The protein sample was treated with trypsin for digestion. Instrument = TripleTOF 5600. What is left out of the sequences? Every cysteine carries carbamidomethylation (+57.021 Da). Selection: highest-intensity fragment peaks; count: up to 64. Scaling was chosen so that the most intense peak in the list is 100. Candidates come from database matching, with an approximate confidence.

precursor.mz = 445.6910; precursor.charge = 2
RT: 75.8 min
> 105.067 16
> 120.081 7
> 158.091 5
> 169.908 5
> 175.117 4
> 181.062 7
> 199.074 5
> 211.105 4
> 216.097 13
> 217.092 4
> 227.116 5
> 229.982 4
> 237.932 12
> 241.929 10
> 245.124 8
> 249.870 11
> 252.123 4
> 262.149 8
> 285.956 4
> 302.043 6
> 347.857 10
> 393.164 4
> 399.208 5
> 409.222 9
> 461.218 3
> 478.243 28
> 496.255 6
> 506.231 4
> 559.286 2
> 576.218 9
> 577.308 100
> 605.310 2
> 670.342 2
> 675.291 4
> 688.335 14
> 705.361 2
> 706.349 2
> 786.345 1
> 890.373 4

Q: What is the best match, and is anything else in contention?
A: SQVS[Phospho]FSR
Conf.: 0.99
Other candidates: none

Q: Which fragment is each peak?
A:
577.308: y5-H3PO4
478.243: y4-H3PO4
216.097: b2
576.218: y4
409.222: y3
245.124: y2-NH3
262.149: y2
120.081: immonium F
158.091: y1-NH3
199.074: b2-NH3
675.291: y5
175.117: y1
393.164: y6-H2O++
890.373: precursor
705.361: y6-H3PO4

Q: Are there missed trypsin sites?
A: Missed cleavages: none.

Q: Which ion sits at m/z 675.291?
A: At m/z 675.291: y5, corresponding to the last 5 residues (VSFSR), charge 1+.